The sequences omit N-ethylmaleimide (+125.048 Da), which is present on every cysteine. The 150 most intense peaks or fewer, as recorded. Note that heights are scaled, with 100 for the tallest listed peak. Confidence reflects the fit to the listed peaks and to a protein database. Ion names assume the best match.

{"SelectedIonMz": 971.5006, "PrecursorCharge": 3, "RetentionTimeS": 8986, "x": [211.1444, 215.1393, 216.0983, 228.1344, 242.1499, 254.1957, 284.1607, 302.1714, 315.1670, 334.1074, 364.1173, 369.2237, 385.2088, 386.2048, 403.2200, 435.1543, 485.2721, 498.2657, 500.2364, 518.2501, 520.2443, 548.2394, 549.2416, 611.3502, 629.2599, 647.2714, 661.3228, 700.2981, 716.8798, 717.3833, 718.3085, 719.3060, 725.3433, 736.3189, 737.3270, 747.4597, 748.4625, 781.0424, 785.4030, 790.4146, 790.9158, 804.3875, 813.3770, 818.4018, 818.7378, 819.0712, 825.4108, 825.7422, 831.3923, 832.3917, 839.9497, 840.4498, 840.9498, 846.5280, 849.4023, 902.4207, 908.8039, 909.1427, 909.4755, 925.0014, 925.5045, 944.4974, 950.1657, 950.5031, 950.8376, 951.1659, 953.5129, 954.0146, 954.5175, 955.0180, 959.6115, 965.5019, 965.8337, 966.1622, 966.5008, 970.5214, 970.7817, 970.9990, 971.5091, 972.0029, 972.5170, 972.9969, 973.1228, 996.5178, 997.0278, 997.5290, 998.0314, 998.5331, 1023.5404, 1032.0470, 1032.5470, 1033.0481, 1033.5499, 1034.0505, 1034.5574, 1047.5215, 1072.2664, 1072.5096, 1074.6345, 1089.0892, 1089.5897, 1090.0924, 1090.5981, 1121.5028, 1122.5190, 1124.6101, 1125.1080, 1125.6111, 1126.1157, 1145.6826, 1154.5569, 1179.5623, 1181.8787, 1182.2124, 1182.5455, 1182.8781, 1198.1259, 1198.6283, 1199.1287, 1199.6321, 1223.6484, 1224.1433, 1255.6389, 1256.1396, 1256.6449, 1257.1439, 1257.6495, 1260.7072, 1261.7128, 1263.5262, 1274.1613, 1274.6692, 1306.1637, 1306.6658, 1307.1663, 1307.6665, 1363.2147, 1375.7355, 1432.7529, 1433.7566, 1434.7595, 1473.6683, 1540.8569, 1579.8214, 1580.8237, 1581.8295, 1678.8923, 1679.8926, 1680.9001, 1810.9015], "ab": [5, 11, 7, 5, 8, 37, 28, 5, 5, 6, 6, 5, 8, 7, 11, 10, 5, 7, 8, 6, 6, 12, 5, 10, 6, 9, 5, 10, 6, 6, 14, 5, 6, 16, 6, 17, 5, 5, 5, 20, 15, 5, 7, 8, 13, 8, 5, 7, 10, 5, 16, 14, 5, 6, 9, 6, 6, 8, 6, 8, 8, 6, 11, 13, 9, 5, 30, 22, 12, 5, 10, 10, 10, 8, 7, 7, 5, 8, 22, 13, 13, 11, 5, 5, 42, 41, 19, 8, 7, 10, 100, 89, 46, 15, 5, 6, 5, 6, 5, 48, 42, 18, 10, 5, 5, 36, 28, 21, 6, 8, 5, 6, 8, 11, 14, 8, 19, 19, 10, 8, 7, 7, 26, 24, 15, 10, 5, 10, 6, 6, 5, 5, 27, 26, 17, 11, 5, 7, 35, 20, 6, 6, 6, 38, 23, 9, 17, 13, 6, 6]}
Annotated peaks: {"254.1957": "y2", "369.2237": "y3", "498.2657": "y4", "611.3502": "y5", "747.4597": "y6", "846.5280": "y7", "959.6115": "y8", "1074.6345": "y9", "1145.6826": "y10", "1260.7072": "y11", "1375.7355": "y12", "1432.7529": "y13", "716.8798": "y13^2", "1579.8214": "y14", "790.4146": "y14^2", "1678.8923": "y15", "839.9497": "y15^2", "925.0014": "y17^2", "953.5129": "y18^2", "997.0278": "y19^2", "1032.5470": "y20^2", "1089.0892": "y21^2", "1124.6101": "y22^2", "1198.1259": "y23^2", "1255.6389": "y24^2", "1306.1637": "y25^2", "908.8039": "y26^3", "302.1714": "b3", "403.2200": "b4", "518.2501": "b5", "736.3189": "b7", "849.4023": "b8", "1023.5404": "y20-H2O^2", "1223.6484": "y24-CH4SO^2", "1274.1613": "y25-CH4SO^2", "284.1607": "b3-H2O", "385.2088": "b4-H2O", "500.2364": "b5-H2O", "647.2714": "b6-H2O", "718.3085": "b7-H2O", "785.4030": "b8-CH4SO", "831.3923": "b8-H2O", "950.1657": "parent-CH4SO^3", "965.5019": "parent-H2O^3", "215.1393": "int. TL", "216.0983": "int. ASG", "228.1344": "int. GGI", "315.1670": "int. SGGI", "334.1074": "int. DM(ox)A", "364.1173": "int. TDM(ox)", "435.1543": "int. TDM(ox)A", "717.3833": "y13^2 13C", "719.3060": "b7-H2O 13C", "737.3270": "b7 13C", "748.4625": "y6 13C", "790.9158": "y14^2 13C", "832.3917": "b8-H2O 13C", "840.4498": "y15^2 13C", "840.9498": "y15^2 13C2", "909.1427": "y26^3 13C", "909.4755": "y26^3 13C2", "925.5045": "y17^2 13C", "950.5031": "parent-CH4SO^3 13C", "950.8376": "parent-CH4SO^3 13C2", "951.1659": "parent-CH4SO^3 13C3", "954.0146": "y18^2 13C", "954.5175": "y18^2 13C2", "955.0180": "y18^2 13C3", "965.8337": "parent-H2O^3 13C", "966.1622": "parent-H2O^3 13C2", "966.5008": "parent-H2O^3 13C3", "997.5290": "y19^2 13C", "998.0314": "y19^2 13C2", "998.5331": "y19^2 13C3", "1033.0481": "y20^2 13C", "1033.5499": "y20^2 13C2", "1034.0505": "y20^2 13C3", "1089.5897": "y21^2 13C", "1090.0924": "y21^2 13C2", "1090.5981": "y21^2 13C3", "1125.1080": "y22^2 13C", "1125.6111": "y22^2 13C2", "1126.1157": "y22^2 13C3", "1198.6283": "y23^2 13C", "1199.1287": "y23^2 13C2", "1199.6321": "y23^2 13C3", "1224.1433": "y24-CH4SO^2 13C", "1256.1396": "y24^2 13C", "1256.6449": "y24^2 13C2", "1257.1439": "y24^2 13C3", "1261.7128": "y11 13C", "1274.6692": "y25-CH4SO^2 13C", "1306.6658": "y25^2 13C", "1307.1663": "y25^2 13C2", "1307.6665": "y25^2 13C3", "1433.7566": "y13 13C", "1434.7595": "y13 13C2", "1580.8237": "y14 13C", "1581.8295": "y14 13C2", "1679.8926": "y15 13C", "1680.9001": "y15 13C2"}
Candidate: STLTDM(ox)AIASGGIVFGDDADLVK(+8)LEDVK(+8)
How sure: almost certain
Modified residues: oxidation on M6, a heavy SILAC label on K23 and a heavy SILAC label on K28; Formula: C113[13C]12H206N26[15N]4O46S; Error: +3.2 ppm; Matched intensity: 81%; Cleavages seen: 24 of 27; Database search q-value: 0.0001; Source protein: Heat shock protein 60A (Hsp60A, O02649); Protein positions: 307-334; Protein's organism: Drosophila melanogaster

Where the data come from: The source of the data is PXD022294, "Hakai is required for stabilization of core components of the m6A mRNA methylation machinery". Taxonomy: Drosophila melanogaster. Proteins were subjected to digestion with trypsin. Acquisition: HCD on Q Exactive Plus.